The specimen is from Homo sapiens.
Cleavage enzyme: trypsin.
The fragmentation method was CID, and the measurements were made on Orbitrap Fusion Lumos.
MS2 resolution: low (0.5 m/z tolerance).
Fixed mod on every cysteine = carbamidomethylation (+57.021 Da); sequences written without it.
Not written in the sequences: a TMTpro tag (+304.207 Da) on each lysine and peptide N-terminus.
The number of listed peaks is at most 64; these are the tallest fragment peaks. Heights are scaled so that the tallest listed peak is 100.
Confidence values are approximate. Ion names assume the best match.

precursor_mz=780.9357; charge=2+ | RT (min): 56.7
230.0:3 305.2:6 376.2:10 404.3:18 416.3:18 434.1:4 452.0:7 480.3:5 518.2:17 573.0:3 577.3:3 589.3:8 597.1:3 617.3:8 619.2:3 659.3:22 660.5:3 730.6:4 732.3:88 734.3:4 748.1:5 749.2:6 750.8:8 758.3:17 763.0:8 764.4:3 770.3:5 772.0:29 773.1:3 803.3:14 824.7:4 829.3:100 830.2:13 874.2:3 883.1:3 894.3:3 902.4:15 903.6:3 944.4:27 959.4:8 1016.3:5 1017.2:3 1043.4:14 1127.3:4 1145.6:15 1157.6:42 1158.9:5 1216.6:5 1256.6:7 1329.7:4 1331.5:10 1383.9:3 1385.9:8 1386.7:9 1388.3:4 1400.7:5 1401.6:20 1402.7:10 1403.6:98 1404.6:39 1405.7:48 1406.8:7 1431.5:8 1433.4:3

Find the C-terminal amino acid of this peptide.
R, arginine.

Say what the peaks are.
416.3 is y4 | 659.3 is y7 +GGE | 758.3 is y8 +V | 829.3 is y9 +A | 944.4 is y10 +D | 1043.4 is y11 +V | 1157.6 is y12 +N | 404.3 is b1 +V | 518.2 is b2 +N | 617.3 is b3 +V | 732.3 is b4 +D | 803.3 is b5 +A | 902.4 is b6 +V | 959.4 is b7 +G | 1145.6 is b9 +GE | 1216.6 is b10 +A | 1329.7 is b11 +L | 1386.7 is b12 +G | 376.2 is a1 | 589.3 is a3 | 772.0 is p-H2O^2 | 660.5 is y7 13C | 830.2 is y9 13C | 903.6 is b6 13C

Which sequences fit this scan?
#1 VNVDAVGGEALGR	high, 99%

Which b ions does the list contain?
b1, b2, b3, b4, b5, b6, b7, b9, b10, b11 and b12.